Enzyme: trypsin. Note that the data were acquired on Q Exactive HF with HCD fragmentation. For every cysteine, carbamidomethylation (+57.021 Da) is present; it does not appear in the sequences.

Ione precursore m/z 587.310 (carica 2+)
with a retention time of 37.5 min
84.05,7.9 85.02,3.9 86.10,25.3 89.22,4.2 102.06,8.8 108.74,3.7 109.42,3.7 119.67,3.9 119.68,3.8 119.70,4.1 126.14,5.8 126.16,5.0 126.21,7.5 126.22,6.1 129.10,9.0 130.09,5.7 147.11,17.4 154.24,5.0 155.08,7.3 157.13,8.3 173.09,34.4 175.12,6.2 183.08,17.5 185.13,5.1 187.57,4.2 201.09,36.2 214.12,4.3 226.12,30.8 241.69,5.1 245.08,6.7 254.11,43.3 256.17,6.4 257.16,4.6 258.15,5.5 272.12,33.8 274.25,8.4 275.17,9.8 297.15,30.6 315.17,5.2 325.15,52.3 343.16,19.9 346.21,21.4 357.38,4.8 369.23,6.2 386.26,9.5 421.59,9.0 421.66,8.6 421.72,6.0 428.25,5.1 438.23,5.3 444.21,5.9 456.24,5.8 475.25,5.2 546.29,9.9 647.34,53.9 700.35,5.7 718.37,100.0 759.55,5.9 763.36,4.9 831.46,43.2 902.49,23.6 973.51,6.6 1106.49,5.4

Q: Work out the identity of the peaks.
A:
y7: 718.37
y6: 647.34
b4-H2O: 325.15
b3-H2O: 254.11
y8: 831.46
b2: 201.09
a2: 173.09
b3: 272.12
imm. L/I: 86.10
y9: 902.49
y3: 346.21
b4: 343.16
b2-H2O: 183.08
y1: 147.11
y5: 546.29
y2: 275.17
y1-H2O: 129.10
a1: 102.06
internal AL-CO: 157.13
imm. E-H2O: 84.05
internal AAL: 256.17
b5: 456.24
y1-NH3: 130.09
y2-NH3: 258.15
b5-H2O: 438.23
y4: 475.25
y6-H2O^2: 315.17
a5: 428.25
internal AL: 185.13
y2-H2O: 257.16
internal AAA: 214.12

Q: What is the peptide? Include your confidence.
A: EAAALATAEAQK, 99%

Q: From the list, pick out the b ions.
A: b2, b3, b4 and b5.